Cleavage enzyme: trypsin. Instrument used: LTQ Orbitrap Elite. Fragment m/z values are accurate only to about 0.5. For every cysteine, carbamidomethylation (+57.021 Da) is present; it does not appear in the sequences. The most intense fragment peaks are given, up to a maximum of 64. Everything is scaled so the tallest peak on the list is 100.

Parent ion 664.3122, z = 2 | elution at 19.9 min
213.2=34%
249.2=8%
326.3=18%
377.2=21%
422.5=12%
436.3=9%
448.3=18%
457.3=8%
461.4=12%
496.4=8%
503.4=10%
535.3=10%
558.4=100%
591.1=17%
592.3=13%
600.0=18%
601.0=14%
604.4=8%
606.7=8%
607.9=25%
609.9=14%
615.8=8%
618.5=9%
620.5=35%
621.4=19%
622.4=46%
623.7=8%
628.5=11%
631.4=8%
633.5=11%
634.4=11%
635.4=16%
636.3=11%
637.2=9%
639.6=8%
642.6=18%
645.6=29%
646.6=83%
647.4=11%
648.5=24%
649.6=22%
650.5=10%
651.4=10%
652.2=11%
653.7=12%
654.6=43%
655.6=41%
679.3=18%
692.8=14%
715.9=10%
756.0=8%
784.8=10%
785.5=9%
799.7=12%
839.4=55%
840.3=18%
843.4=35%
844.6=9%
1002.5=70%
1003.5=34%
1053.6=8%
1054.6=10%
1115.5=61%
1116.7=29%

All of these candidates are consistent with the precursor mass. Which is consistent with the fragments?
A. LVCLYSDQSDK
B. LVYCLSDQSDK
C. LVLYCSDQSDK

C (LVLYCSDQSDK). Matched b and y ion counts: 7 for A, 7 for B and 10 for C.

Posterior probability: 99%
Fragment matches:
mz,ion
558.4,y9²⁺
1002.5,y8
1115.5,y9
839.4,y7
1003.5,y8 isotope
213.2,b2
1116.7,y9 isotope
607.9,y10²⁺
679.3,y6
326.3,b3
840.3,y7 isotope
461.4,a4
631.4,b5-H2O